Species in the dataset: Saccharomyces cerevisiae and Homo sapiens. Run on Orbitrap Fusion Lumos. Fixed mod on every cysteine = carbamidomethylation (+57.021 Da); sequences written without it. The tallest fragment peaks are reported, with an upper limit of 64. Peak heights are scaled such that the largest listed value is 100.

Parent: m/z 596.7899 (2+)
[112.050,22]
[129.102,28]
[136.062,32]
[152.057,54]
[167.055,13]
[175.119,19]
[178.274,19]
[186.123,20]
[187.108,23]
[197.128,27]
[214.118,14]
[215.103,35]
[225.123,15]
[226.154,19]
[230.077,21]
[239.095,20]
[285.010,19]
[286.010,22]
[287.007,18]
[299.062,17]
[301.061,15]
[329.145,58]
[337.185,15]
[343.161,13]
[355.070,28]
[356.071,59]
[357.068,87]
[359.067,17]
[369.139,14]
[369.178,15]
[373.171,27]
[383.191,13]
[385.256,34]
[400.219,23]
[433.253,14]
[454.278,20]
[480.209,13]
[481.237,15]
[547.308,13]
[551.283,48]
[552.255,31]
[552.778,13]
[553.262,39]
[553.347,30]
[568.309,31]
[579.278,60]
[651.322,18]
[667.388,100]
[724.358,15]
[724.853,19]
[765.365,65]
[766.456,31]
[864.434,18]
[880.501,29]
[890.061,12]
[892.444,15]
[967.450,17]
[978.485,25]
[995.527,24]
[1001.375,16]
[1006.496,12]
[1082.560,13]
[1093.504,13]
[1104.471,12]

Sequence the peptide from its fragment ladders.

The 2+ precursor ion, m/z 596.7899, has neutral mass 1191.565 Da.

y ladder, starting at 19.018 for water plus a proton, read from the C-terminus:
y1 175.119: +156.101 = R
y3 385.256: +210.137 = maybe L/I + P; order not shown
y4 552.255: +166.999 = S(+79.97)
y5 651.322: +99.067 = V
y6 765.365: +114.043 = N
y7 864.434: +99.069 = V
y8 978.485: +114.051 = N
y9 1093.504: +115.019 = D
From the last y ion to the whole peptide (MH+): 99.07 = V

Start at 1.007 (a proton) and follow the b series from the N-terminus:
b2 215.103: +214.096 = maybe D + V; order not shown
b3 329.145: +114.042 = N

The steps fix VDNVNVS(+79.97)<210.137>R, where a mass stands for residues that they leave open.

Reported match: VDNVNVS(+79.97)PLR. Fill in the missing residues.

- PL: calculated 210.137, observed 210.137
The whole peptide comes to 1191.565 Da, against 1191.565 measured.

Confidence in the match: 0.99
Peak identities: 175.119 y1 +R, 385.256 y3 +PL, 552.255 y4 +S(+79.97), 651.322 y5 +V, 765.365 y6 +N, 383.191 y6(2+), 864.434 y7 +V, 978.485 y8 +N, 1093.504 y9 +D, 215.103 b2 +VD, 329.145 b3 +N, 454.278 y4-98, 553.347 y5-98, 667.388 y6-98, 766.456 y7-98, 880.501 y8-98, 995.527 y9-98, 187.108 a2